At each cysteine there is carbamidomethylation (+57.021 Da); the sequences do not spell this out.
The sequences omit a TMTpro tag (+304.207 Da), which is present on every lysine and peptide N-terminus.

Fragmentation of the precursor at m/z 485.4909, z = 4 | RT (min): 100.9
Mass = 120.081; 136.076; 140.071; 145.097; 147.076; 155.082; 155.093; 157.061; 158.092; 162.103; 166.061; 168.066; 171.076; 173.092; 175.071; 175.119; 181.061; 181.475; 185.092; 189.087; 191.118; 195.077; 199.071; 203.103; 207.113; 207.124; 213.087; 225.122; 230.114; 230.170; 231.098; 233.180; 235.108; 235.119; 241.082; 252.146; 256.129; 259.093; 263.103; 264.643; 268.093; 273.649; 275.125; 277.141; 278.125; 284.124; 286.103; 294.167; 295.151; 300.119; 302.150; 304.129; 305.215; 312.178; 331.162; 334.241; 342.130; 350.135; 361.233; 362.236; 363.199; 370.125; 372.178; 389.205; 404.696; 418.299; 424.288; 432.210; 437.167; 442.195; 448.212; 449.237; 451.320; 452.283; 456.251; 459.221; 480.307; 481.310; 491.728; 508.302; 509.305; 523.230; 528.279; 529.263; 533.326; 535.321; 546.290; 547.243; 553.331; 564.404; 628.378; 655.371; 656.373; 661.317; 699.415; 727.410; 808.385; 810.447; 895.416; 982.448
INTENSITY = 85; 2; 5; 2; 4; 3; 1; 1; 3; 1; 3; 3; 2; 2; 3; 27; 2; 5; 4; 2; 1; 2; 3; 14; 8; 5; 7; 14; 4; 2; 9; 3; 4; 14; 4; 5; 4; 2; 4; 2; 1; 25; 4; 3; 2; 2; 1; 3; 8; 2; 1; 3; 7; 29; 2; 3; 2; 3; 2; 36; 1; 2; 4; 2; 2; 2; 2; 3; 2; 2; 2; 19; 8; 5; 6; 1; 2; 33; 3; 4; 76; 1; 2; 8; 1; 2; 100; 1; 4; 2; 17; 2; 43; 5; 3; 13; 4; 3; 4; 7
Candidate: GFFATESSFDPHHR (prob. 99%)
Theoretical neutral mass: 1937.9345 Da | Error: -0.0 ppm | Backbone bonds with an ion: 12 of 13 | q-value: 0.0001
Labelled peaks: 175.119 = y1, 312.178 = y2, 449.237 = y3, 225.122 = y3++, 546.290 = y4, 273.649 = y4++, 661.317 = y5, 331.162 = y5++, 808.385 = y6, 404.696 = y6++, 895.416 = y7, 448.212 = y7++, 982.448 = y8, 491.728 = y8++, 362.236 = b1, 509.305 = b2, 656.373 = b3, 727.410 = b4, 158.092 = y1-NH3, 294.167 = y2-H2O, 295.151 = y2-NH3, 432.210 = y3-NH3, 528.279 = y4-H2O, 529.263 = y4-NH3, 547.243 = y9-H2O++, 810.447 = b5-H2O, 334.241 = a1, 481.310 = a2, 628.378 = a3, 699.415 = a4, 145.097 = internal AT-CO, 147.076 = internal SS-CO, 155.082 = internal AT-H2O, 157.061 = internal SS-H2O, 173.092 = internal AT, 175.071 = internal SS, 185.092 = internal DP-CO, 203.103 = internal TE-CO, 207.113 = internal SF-CO, 207.124 = internal PH-CO, 213.087 = internal DP, 231.098 = internal TE, 235.108 = internal SF, 235.119 = internal PH, 263.103 = internal FD, 275.125 = internal HH, 350.135 = internal SFD, 372.178 = internal PHH, 437.167 = internal SSFD, 120.081 = imm. F, 305.215 = tag ion

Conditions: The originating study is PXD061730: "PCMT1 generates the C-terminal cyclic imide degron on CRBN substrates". Organisms in this study: Homo sapiens and Mus musculus. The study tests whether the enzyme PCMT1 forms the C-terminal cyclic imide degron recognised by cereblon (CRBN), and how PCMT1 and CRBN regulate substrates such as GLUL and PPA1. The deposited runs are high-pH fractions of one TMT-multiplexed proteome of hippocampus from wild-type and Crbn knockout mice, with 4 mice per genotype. Recorded for this sample: run type: fraction series; material: hippocampus; tmt channels: wild type and Crbn knockout mice (4 each); fraction: 14. The protease used was trypsin. Fragmentation: HCD; instrument: Orbitrap Eclipse.